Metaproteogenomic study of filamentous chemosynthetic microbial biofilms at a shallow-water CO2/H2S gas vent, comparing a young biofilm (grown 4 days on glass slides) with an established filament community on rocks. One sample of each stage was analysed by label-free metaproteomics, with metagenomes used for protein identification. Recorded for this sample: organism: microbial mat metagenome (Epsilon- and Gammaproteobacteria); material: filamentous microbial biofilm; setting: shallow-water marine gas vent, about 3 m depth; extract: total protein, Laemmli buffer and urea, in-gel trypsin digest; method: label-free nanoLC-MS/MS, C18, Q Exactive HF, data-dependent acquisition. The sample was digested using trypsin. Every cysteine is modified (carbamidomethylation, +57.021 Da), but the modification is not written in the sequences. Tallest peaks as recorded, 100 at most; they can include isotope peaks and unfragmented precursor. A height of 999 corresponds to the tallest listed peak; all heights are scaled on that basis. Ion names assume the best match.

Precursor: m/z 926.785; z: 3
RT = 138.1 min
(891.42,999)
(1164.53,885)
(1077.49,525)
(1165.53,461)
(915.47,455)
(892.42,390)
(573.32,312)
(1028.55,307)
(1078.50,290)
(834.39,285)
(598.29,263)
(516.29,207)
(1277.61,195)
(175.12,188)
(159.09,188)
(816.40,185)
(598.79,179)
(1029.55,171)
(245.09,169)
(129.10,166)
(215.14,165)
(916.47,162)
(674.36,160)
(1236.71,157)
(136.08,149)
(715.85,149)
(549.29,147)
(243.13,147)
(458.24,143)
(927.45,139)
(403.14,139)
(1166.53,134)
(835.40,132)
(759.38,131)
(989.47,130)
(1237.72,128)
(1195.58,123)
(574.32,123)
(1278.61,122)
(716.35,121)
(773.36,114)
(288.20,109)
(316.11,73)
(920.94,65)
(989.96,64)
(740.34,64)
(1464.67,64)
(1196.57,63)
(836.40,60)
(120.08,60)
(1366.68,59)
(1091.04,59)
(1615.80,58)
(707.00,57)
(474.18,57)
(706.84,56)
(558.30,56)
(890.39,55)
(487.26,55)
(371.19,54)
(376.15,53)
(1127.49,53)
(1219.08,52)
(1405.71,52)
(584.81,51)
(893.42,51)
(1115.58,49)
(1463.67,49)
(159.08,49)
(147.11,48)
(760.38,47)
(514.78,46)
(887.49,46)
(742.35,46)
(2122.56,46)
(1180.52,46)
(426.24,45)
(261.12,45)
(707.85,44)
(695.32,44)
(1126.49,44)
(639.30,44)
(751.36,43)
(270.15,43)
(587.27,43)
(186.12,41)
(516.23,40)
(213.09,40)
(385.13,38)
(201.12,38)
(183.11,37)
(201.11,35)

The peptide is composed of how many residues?
Peptide length = 25 residues.

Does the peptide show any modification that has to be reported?
Yes, it bears oxidation on M1.

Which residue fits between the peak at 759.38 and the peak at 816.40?
The observed gap, 57.02, agrees with the residue mass of glycine (G), 57.02.

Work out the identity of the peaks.
159.08 int(SA)
159.09 Imm-W
175.12 y_1
183.11 int(LS-H2O)
201.12 int(LS)
215.14 int(LE-CO)
243.13 int(LE)
288.20 y_2
316.11 int(AED)
371.19 b_6-H2O²⁺
403.14 int(SAED)
458.24 b_8²⁺
514.78 b_9²⁺
516.29 y_4
549.29 b_10-H2O²⁺
558.30 b_10²⁺
573.32 y_5
574.32 y_5 iso1
584.81 b_11-H2O²⁺
639.30 y_11²⁺
674.36 y_6
706.84 b_13-H2O²⁺
715.85 b_13²⁺
716.35 b_13²⁺ iso1
742.35 b_6-NH3
751.36 b_14²⁺
759.38 b_6
760.38 b_6 iso1
816.40 b_7
834.39 y_7
835.40 y_7 iso1
836.40 y_7 iso2
891.42 y_8
892.42 y_8 iso1
893.42 y_8 iso2
915.47 b_8
916.47 b_8 iso1
1028.55 b_9
1029.55 b_9 iso1
1077.49 y_9
1078.50 y_9 iso1
1115.58 b_10
1164.53 y_10
1165.53 y_10 iso1
1277.61 y_11
1278.61 y_11 iso1
1463.67 y_13
1464.67 y_13 iso1

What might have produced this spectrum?
M[Oxidation]RLENVGVLSAEDALSWGCTGPMLR (confidence 0.99)

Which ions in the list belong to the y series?
y1, y2, y4, y5, y6, y7, y8, y9, y10, y11 and y13.